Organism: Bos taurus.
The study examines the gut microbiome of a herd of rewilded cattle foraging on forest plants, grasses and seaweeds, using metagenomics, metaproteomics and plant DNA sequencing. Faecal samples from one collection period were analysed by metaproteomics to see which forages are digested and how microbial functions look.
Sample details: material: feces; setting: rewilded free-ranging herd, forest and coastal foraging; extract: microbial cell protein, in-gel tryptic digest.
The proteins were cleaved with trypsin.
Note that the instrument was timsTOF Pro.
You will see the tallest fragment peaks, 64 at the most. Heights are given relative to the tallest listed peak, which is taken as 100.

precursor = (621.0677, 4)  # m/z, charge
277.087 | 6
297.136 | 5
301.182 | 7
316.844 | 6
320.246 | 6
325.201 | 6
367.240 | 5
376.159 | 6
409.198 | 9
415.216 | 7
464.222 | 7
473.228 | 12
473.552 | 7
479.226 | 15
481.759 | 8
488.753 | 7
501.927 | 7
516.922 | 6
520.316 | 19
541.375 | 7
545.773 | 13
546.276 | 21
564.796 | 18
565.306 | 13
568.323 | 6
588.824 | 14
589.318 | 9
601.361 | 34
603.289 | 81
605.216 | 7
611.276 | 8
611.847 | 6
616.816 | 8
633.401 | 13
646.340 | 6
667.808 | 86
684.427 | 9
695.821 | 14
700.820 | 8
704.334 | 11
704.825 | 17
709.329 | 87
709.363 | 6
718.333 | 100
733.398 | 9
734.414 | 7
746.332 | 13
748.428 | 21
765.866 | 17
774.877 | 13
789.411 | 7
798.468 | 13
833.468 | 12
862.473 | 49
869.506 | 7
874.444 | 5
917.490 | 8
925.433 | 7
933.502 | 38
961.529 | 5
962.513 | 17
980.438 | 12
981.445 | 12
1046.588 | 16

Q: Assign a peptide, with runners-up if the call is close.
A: RPIPHPDYNDETLANDIM[+15.9949]LLK (almost certain)

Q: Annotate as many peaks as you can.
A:
- b12²⁺, 718.33
- b12-H2O²⁺, 709.33
- b11²⁺, 667.81
- b10²⁺, 603.29
- y7, 862.47
- y8, 933.50
- b5, 601.36
- y6, 748.43
- y4, 520.32
- b13-H2O²⁺, 765.87
- y9, 1046.59
- b12³⁺, 479.23
- y7-CH4SO, 798.47
- b9²⁺, 545.77
- y5, 633.40
- b13²⁺, 774.88
- y6-CH4SO, 684.43
- prec-NH3⁴⁺, 616.82
- y8-CH4SO, 869.51
- b5²⁺, 301.18
- b8²⁺, 488.75
- internal PDYND, 605.22
- internal ETLA, 415.22
- b13³⁺, 516.92
- b3, 367.24